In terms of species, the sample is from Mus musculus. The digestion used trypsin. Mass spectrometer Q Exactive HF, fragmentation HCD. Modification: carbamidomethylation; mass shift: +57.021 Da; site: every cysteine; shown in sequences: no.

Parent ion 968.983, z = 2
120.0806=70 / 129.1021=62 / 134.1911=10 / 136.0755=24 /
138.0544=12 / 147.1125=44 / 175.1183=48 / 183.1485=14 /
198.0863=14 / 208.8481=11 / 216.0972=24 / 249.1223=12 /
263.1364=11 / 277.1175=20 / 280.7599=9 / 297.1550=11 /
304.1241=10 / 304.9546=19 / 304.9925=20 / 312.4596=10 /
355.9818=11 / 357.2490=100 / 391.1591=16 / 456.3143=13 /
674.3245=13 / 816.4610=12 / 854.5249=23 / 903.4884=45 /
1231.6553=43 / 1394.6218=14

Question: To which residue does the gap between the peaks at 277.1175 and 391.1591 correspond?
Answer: The observed gap, 114.0416, agrees with the residue mass of asparagine (N), 114.0429.

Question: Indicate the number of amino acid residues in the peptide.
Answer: The peptide has 17 residues.

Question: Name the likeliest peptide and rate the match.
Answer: FENTDVNTISSLCVPIK
Posterior probability: 0.99

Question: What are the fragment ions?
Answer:
| m/z | ion |
|---|---|
| 147.1125 | y1 |
| 357.2490 | y3 |
| 456.3143 | y4 |
| 816.4610 | y7 |
| 903.4884 | y8 |
| 1231.6553 | y11 |
| 277.1175 | b2 |
| 391.1591 | b3 |
| 129.1021 | y1-H2O |
| 249.1223 | a2 |
| 198.0863 | internal NT-H2O |
| 216.0972 | internal NT |
| 120.0806 | imm. F |

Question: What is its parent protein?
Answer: Mis18-binding protein 1 (Mis18bp1, Q80WQ8), residues 239 to 255.

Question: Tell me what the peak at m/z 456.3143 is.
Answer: Ion: y4. m/z: 456.3143. Corresponds to the last 4 residues (VPIK), charge 1+.

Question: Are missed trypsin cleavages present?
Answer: Zero.

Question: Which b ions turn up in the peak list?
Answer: b2 and b3.